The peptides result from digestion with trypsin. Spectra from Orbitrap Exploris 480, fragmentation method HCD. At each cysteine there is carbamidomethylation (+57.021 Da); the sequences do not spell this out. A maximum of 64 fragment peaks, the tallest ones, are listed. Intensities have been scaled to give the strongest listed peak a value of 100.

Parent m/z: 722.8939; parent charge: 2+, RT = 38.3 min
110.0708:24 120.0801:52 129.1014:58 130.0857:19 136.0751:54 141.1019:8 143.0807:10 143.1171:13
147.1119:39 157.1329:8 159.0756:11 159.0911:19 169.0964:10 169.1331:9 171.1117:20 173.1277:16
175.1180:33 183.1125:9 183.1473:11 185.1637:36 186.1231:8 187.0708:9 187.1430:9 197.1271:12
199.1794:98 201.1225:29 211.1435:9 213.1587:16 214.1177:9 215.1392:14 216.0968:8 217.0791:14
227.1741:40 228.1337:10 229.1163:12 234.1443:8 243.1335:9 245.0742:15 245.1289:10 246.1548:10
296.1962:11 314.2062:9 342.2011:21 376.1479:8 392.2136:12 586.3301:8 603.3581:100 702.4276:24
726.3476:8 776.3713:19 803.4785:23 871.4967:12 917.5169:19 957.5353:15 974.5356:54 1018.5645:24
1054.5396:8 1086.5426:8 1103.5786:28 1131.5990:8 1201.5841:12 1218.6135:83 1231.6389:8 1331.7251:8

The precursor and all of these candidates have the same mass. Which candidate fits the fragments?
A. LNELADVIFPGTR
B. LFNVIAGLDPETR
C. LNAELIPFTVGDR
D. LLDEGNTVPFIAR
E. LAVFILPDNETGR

The answer is D. The number of matched b and y ions is 2 for A, 1 for B, 2 for C, 12 for D and 1 for E.

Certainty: confident, 99%
Annotation: immonium F 120.0801 | int(EG-CO) 159.0756 | int(VP-CO) 169.1331 | int(TV-CO) 173.1277 | y(1) 175.1180 | int(TV-H2O) 183.1125 | int(EG) 187.0708 | int(VP) 197.1271 | a(2) 199.1794 | int(TV) 201.1225 | int(NT) 216.0968 | int(DE-CO) 217.0791 | b(2) 227.1741 | int(LD) 229.1163 | int(DE) 245.0742 | int(PF) 245.1289 | y(2) 246.1548 | a(3) 314.2062 | b(3) 342.2011 | y(5)-NH3 586.3301 | y(5) 603.3581 | y(6) 702.4276 | y(7) 803.4785 | y(8) 917.5169 | y(9) 974.5356 | b(10) 1086.5426 | y(10) 1103.5786 | y(11)-NH3 1201.5841 | y(11) 1218.6135